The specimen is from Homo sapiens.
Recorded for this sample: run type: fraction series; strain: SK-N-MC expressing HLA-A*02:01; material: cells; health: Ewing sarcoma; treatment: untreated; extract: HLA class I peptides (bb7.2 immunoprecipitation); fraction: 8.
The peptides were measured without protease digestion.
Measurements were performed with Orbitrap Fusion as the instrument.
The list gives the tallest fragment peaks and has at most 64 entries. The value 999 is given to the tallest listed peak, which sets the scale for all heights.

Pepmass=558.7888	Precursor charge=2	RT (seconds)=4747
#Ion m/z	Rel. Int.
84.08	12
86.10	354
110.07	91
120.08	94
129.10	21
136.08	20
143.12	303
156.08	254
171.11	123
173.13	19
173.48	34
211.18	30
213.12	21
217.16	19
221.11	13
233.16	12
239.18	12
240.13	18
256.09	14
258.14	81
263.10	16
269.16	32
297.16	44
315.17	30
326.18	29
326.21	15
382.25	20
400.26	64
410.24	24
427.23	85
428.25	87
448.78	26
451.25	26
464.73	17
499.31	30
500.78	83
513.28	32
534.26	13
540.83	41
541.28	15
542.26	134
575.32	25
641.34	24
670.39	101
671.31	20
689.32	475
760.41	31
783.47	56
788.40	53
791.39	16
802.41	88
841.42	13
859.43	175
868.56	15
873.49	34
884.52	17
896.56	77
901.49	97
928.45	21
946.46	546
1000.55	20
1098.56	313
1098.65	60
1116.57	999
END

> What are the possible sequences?
GLSGLFDTGLH
P(correct): 99%

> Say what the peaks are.
156.08 is y1 | 269.16 is y2 | 326.18 is y3 | 427.23 is y4 | 542.26 is y5 | 689.32 is y6 | 802.41 is y7 | 859.43 is y8 | 946.46 is y9 | 171.11 is b2 | 258.14 is b3 | 315.17 is b4 | 428.25 is b5 | 575.32 is b6 | 791.39 is b8 | 671.31 is y6-H2O | 841.42 is y8-H2O | 928.45 is y9-H2O | 464.73 is y9-H2O 2+ | 240.13 is b3-H2O | 297.16 is b4-H2O | 410.24 is b5-H2O | 143.12 is a2 | 400.26 is a5 | 1116.57 is parent | 263.10 is int(FD) | 86.10 is immonium L/I | 110.07 is immonium H | 120.08 is immonium F

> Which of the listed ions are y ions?
y1, y2, y3, y4, y5, y6, y7, y8 and y9.

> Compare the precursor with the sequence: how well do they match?
That is an error of +1.7 ppm, since the calculated m/z is 558.7878.